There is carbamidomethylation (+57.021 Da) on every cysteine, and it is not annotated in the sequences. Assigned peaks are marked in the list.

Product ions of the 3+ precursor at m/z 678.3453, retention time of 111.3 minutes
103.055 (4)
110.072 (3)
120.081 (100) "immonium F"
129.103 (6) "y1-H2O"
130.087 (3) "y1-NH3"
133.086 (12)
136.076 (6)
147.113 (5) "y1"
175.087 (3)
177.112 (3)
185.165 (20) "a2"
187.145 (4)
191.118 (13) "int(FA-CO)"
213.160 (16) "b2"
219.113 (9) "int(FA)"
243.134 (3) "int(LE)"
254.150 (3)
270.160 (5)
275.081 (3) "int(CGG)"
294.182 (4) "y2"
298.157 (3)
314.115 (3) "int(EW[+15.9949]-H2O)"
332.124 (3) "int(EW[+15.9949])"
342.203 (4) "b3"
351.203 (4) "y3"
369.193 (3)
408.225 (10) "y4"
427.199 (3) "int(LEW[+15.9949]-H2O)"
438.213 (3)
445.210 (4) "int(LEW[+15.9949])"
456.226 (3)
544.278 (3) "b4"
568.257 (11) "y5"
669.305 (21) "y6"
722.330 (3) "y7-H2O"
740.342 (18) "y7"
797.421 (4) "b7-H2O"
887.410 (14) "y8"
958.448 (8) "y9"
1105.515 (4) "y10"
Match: VLEW[+15.9949]IASIFAFATCGGFK (fairly high, 90%)
Modified residues: oxidation on W4; Elemental formula: C97H141N21O25S; Mass error: +0.6 ppm; Species: Homo sapiens

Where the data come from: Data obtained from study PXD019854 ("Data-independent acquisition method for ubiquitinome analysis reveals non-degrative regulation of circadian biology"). Material from Homo sapiens was analysed. Experimental condition: strain: U2OS; material: cells; treatment: MG132 (proteasome inhibitor); dose: 10 µM; time: 4 h; medium: DMEM with 10% fetal bovine serum; extract: diGly (K-ε-GG) antibody enrichment; fraction: pool P2. Digest: trypsin. Tandem mass spectra were obtained on Q Exactive by means of HCD fragmentation.